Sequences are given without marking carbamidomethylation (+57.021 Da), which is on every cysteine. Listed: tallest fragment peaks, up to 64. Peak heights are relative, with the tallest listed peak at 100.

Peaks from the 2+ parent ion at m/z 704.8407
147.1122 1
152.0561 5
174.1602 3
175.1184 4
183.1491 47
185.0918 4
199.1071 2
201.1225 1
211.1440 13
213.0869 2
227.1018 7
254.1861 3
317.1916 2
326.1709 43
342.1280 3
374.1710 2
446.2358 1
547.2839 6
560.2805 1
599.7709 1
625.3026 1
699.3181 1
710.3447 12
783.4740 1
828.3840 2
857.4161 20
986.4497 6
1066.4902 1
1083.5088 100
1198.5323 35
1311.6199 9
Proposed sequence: PLDPEFYTEAAR
Match confidence: 99%
Other candidates: -
Modified residues: none; Precursor mass error: -0.1 ppm; Share of listed intensity explained: 94%; Source protein: Serine/threonine-protein phosphatase Pgam5, mitochondrial (pgam-5, Q09422); Precursor neutral mass: 1407.667 Da; Stretches of unproven order: none
Peaks accounted for: {"y1": 175.1184, "a2": 183.1491, "internal-DP-CO": 185.0918, "internal-PE-CO": 199.1071, "b2": 211.1440, "internal-DP": 213.0869, "internal-PE": 227.1018, "y3": 317.1916, "b3": 326.1709, "internal-DPE": 342.1280, "internal-PEF": 374.1710, "y4": 446.2358, "y5": 547.2839, "y10^2": 599.7709, "y6": 710.3447, "y7": 857.4161, "y8": 986.4497, "y9-NH3": 1066.4902, "y9": 1083.5088, "y10": 1198.5323, "y11": 1311.6199}

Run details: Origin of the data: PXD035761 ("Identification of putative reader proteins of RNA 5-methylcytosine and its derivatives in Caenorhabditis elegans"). The sample was sourced from Caenorhabditis elegans. Sample details: material: whole worm lysate, RNA bait pulldown; time: gravid adult; medium: NGM plates with E. coli HB101. Protease: trypsin. Run on Q Exactive. The peak lists were processed by MaxQuant, which moves fragments of known charge to their 1+ m/z.